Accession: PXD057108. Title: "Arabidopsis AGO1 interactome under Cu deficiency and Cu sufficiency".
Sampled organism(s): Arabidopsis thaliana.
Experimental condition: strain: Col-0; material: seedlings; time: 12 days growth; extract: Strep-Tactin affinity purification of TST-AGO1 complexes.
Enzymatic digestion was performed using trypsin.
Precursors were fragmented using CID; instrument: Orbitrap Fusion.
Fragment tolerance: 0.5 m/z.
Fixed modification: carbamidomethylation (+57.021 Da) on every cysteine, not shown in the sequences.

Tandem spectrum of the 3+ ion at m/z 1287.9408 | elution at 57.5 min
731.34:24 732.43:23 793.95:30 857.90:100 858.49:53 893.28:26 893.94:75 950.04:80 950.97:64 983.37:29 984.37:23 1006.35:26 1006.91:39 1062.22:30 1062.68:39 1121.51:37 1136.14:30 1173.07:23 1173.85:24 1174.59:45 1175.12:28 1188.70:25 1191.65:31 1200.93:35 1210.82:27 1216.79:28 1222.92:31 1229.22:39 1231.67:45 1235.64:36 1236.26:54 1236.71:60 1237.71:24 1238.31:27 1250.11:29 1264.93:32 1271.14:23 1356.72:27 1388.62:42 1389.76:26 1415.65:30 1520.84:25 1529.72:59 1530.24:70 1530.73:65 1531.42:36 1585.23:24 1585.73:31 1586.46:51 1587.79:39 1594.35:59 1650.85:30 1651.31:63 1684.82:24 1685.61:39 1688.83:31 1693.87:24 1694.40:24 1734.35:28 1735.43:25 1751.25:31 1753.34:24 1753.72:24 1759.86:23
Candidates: {"TLMMSLQDDDQNAGTTQIIAKPTPNDDDTPFQPSR": "good, 90%"}
Modified residues: none
Monoisotopic mass: 3860.7833 Da
Backbone bonds with an ion: 10 of 34
Residues the ladder does not order: T1-L2, M4-D10, Q11-N12, A13-T15, T16-Q17, I19-K21, P22-T23, P24-T29, P30-R35
Peak identities:
m/z 731.34: y6
m/z 1388.62: y12
m/z 793.95: y14²⁺
m/z 950.04: y17²⁺
m/z 1006.91: y18²⁺
m/z 1121.51: y20²⁺
m/z 1235.64: y23²⁺
m/z 1356.72: y25²⁺
m/z 1173.07: y32³⁺
m/z 1216.79: y33³⁺
m/z 1062.68: y9 or y29³⁺
m/z 1389.76: y12 iso1